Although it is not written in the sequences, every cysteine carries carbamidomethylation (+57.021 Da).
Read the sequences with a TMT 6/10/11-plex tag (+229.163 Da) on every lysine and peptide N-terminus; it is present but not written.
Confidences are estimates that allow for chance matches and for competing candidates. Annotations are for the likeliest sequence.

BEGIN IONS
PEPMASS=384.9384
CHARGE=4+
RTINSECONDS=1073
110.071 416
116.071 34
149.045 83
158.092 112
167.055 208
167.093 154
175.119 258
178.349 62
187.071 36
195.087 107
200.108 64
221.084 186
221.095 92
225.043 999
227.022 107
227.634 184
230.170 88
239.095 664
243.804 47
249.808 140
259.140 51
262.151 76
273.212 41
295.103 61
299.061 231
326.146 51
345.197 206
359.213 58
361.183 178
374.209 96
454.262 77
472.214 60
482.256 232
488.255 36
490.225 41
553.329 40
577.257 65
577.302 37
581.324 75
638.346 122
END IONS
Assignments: 110.07 immonium H; 158.09 y1-NH3; 175.12 y1; 230.17 tag ion; 259.14 b5+++; 345.20 b1; 361.18 y3; 454.26 a2; 472.21 y4-H2O; 482.26 b2; 490.23 y4; 553.33 a3; 577.26 y5; 581.32 b3; 638.35 b4
Proposed peptide: DHVGHGQSEGER - 0.99
Modified residues: only the fixed ones; Chemical formula: C59[13C]4H98N21[15N]O23; Calculated mass: 1535.7280 Da; Intensity explained: 34%; Neutral mass: 1535.724 Da; Termini: one end was not made by the enzyme; Order taken from the database: G6-Q7, G10-E11

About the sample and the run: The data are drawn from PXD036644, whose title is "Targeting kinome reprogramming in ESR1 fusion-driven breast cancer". The study covers Homo sapiens and Mus musculus. Cryo-pulverized tumors lysed in 8M urea, LysC/trypsin digested, TMT11 labelled, high-pH RP fractionated (96 to 25 fractions); Fe-NTA phosphopeptide enrichment; Easy-nLC 1200 with Orbitrap Fusion Lumos, HCD. Sample conditions: material: patient-derived xenograft tumor; clinical group: ER-positive breast cancer; fraction: 04. The digestion used trypsin. Tandem mass spectra were obtained by HCD.